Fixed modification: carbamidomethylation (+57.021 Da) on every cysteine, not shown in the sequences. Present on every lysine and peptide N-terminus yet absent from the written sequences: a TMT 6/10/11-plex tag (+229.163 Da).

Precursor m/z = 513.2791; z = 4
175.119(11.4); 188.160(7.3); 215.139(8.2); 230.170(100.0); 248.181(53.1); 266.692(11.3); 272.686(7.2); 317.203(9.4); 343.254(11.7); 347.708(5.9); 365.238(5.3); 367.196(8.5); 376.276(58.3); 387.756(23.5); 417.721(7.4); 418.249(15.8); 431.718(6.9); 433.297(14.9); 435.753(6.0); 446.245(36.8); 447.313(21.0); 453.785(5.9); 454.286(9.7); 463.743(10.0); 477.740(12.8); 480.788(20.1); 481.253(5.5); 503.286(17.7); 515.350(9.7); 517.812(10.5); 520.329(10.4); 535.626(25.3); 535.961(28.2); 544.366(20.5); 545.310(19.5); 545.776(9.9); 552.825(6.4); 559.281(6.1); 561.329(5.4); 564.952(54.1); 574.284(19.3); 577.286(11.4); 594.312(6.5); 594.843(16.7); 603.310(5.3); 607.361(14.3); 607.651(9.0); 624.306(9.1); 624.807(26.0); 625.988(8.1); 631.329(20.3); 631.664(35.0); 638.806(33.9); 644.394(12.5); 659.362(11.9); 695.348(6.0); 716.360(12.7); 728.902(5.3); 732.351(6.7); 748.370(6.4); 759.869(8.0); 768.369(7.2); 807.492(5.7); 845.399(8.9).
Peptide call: SEMREVEGELERK
Est. probability: 99%
Alternatives: none in contention
PTMs: only the fixed ones
Chemical formula: C80[13C]8H150N22[15N]2O29S
Bond coverage: 12 of 12
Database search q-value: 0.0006
Protein: Laminin subunit gamma-2 (LAMC2, Q13753)
Residues: 1051-1063
Taxon: Homo sapiens
Order not fixed by the main ion series: none
Peak identities: 230.170: cleaved tag | 376.276: y1 | 446.245: b2 | 638.806: b9(2+) | 535.961: y11(3+) isotope | 535.626: y11(3+) | 387.756: y4(2+) | 480.788: y6(2+) | 545.310: y7(2+) | 574.284: b8(2+) | 594.843: y8(2+) | 418.249: a2 | 716.360: b4-17 | 644.394: y3-17 | 659.362: y9(2+) | 577.286: b3 | 266.692: y2(2+) | 545.776: b7(2+) | 515.350: y2-17 | 317.203: b1 | 845.399: b5-17 | 367.196: b4(2+) | 759.869: b11(2+) | 431.718: b5(2+) | 695.348: b10(2+) | 481.253: b6(2+) | 728.902: y10-17(2+)

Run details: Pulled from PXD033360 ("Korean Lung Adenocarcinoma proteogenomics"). The sample under study is from Homo sapiens. Sample conditions: material: lung tissue; clinical group: never-smoker lung adenocarcinoma without EGFR or ALK alteration; extract: tryptic peptides, high-pH reversed-phase fraction, global proteome; fraction: 15. Cleaved with trypsin. Fragmentation by HCD; spectra measured on Q Exactive.